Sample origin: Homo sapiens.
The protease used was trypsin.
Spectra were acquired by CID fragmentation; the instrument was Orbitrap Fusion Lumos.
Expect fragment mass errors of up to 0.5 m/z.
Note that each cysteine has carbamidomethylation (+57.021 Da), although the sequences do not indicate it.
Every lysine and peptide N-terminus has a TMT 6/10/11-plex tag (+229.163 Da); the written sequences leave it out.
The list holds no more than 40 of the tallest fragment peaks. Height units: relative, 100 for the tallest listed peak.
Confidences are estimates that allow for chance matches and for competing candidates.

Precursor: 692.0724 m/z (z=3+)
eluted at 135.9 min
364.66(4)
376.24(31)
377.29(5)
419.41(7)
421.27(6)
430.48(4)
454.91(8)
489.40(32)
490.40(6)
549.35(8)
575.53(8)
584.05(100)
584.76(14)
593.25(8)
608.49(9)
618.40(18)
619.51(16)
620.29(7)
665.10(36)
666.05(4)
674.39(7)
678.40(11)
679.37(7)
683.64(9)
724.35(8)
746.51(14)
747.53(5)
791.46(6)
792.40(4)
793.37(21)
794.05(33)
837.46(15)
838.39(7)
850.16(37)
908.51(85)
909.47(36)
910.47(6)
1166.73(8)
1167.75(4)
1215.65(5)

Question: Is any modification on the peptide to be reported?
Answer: Yes, the peptide has oxidation on M2.

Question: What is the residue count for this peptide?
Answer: Number of residues: 14.

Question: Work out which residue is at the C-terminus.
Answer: Lysine, i.e. K.

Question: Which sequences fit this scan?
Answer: FM[+15.9949]EAIAPPLLQELK
Assignment confidence: 99%

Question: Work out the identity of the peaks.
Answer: 376.24 (y1), 377.29 (b1), 430.48 (y5^2), 489.40 (y2), 490.40 (y2 iso1), 584.05 (y8^2), 608.49 (b9^2), 618.40 (y3), 665.10 (b10^2), 724.35 (b4), 746.51 (y4), 747.53 (y4 iso1), 793.37 (b12^2), 837.46 (b5), 838.39 (b5 iso1), 850.16 (b13^2), 908.51 (b6), 909.47 (b6 iso1), 1166.73 (y8), 1167.75 (y8 iso1), 1215.65 (b9)

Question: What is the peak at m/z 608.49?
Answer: It is b9^2 at m/z 608.49: the first 9 residues (FMEAIAPPL), charge 2+.

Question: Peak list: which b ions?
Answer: b1, b4, b5, b6, b9, b10, b12 and b13.

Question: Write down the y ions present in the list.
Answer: y1, y2, y3, y4, y5 and y8.